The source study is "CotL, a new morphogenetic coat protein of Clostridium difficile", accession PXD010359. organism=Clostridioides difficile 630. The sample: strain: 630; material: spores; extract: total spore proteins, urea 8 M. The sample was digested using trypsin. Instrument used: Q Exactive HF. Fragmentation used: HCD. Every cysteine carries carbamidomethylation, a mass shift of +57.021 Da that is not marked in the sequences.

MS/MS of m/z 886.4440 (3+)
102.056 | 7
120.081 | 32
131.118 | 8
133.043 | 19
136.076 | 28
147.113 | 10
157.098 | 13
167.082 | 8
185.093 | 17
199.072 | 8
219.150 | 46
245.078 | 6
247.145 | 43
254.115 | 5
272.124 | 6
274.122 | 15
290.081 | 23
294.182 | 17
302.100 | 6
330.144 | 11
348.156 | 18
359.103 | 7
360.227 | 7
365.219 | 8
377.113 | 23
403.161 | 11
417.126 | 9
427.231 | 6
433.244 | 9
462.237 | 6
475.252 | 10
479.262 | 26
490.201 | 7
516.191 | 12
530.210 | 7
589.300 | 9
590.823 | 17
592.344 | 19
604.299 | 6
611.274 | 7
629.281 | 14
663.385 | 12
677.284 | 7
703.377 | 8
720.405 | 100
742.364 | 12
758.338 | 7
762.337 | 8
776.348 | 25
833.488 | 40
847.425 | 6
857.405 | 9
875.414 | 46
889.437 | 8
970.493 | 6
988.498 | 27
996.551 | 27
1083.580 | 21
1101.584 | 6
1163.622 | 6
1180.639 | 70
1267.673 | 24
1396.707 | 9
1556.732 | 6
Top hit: VFIDEGDVILCESPSYIGAINAFK
Conf.: confident, 99%
Alternative assignments: none
Mods: only the fixed ones
Molecular formula: C121H185N27O38S
Calculated monoisotopic mass: 2656.3095 Da
Precursor error: +0.3 ppm
Source protein: Aminotransferase (CD630_36640, Q181R8)
Organism: Clostridioides difficile
Observed mass: 2656.310 Da
Residues the ladder does not order: V1-F2, G6-D7
Fragment ions: y1 (147.113) | y2 (294.182) | y3 (365.219) | y4 (479.262) | y5 (592.344) | y6 (663.385) | y7 (720.405) | y8 (833.488) | y9 (996.551) | y10 (1083.580) | y11 (1180.639) | y11^2 (590.823) | y12 (1267.673) | y13 (1396.707) | y14 (1556.732) | b2 (247.145) | b3 (360.227) | b4 (475.252) | b5 (604.299) | b7 (776.348) | b8 (875.414) | b9 (988.498) | b10 (1101.584) | y4-NH3 (462.237) | y7-NH3 (703.377) | y11-NH3 (1163.622) | b7-H2O (758.338) | b8-H2O (857.405) | b9-H2O (970.493) | a2 (219.150) | a8 (847.425) | internal SP-CO (157.098) | internal SP-H2O (167.082) | internal SP (185.093) | internal DE (245.078) | internal GDV (272.124) | internal LC (274.122) | internal CE (290.081) | internal DEG (302.100) | internal PSY-H2O (330.144) | internal PSY (348.156) | internal CES-H2O (359.103) | internal CES (377.113) | internal DEGD (417.126) | internal LCES (490.201) | internal PSYIGA (589.300) | immonium E (102.056) | immonium F (120.081) | immonium C(cam) (133.043) | immonium Y (136.076)